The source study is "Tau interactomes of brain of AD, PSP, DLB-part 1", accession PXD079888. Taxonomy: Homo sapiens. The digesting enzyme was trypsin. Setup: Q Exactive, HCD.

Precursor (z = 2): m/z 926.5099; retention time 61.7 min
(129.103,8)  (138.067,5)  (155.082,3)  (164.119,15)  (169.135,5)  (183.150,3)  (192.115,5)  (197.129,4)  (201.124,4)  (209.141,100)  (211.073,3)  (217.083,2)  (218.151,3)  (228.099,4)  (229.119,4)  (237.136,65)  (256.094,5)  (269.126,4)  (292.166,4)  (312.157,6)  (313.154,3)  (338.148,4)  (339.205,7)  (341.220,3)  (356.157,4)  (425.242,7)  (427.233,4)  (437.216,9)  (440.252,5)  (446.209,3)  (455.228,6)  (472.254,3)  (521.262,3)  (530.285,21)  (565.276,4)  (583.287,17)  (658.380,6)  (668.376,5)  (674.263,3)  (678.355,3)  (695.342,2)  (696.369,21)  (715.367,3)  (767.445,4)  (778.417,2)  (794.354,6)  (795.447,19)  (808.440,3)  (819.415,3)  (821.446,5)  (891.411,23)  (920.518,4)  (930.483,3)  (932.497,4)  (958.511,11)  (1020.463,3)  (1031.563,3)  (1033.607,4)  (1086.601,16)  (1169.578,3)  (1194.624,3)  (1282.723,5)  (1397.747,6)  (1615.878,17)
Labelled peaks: y(5) 530.285; y(6) 658.380; y(7) 821.446; y(8) 920.518; y(9) 1033.607; y(16) 1615.878; y(16)²⁺ 808.440; b(2) 237.136; b(9) 819.415; b(10) 932.497; b(11) 1031.563; b(12) 1194.624; y(2)-H2O 201.124; a(2) 209.141; int PG 155.082; int VP-CO 169.135; int VP 197.129; int DL 229.119; int PGGG 269.126; int YK 292.166; int PVD 312.157; int VQI 341.220; int PGGGS 356.157; int PVDL 425.242; int KPVD 440.252; int PGGGSV 455.228
Top candidate: HVPGGGSVQIVYKPVDLS
Probability: 0.90
Not ruled out: none in contention
Calculated monoisotopic mass: 1850.9890 Da | Share of listed intensity explained: 54% | Bonds covered: 6 of 17 | Protein: Microtubule-associated protein tau (MAPT, P10636) | Protein positions: 616-633 | Organism: Homo sapiens | Measured neutral mass: 1851.005 Da | Stretches of unproven order: H1-V2, P3-Q9, P14-S18